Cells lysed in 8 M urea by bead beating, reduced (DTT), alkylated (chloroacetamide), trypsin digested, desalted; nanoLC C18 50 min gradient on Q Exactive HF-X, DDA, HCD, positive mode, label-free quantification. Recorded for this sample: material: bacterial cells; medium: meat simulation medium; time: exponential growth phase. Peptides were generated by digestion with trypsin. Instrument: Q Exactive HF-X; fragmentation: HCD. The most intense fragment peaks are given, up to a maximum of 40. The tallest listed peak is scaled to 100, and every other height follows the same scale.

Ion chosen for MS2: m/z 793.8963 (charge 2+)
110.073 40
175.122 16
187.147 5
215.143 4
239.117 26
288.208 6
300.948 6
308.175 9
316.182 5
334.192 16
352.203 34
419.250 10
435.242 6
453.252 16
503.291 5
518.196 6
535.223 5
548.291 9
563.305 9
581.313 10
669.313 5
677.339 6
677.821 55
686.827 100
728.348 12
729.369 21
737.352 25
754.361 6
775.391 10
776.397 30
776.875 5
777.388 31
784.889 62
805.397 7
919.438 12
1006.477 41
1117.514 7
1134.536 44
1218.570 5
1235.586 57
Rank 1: LTHTQSNQEEMLR, 99%
Mods: none | Monoisotopic mass: 1585.7519 Da | Bonds covered: 12 of 12 | Species: Brochothrix thermosphacta | Order taken from the database: none
Assignments: 175.122: y1, 288.208: y2, 419.250: y3, 548.291: y4, 677.339: y5, 805.397: y6, 919.438: y7, 1006.477: y8, 1134.536: y9, 1235.586: y10, 686.827: y11^2, 737.352: y12^2, 215.143: b2, 352.203: b3, 453.252: b4, 581.313: b5, 1117.514: y9-17, 1218.570: y10-17, 677.821: y11-18^2, 728.348: y12-18^2, 334.192: b3-18, 435.242: b4-18, 563.305: b5-18, 187.147: a2, 784.889: prec-18^2, 239.117: int. TH, 518.196: int. QEEM, 110.073: immonium H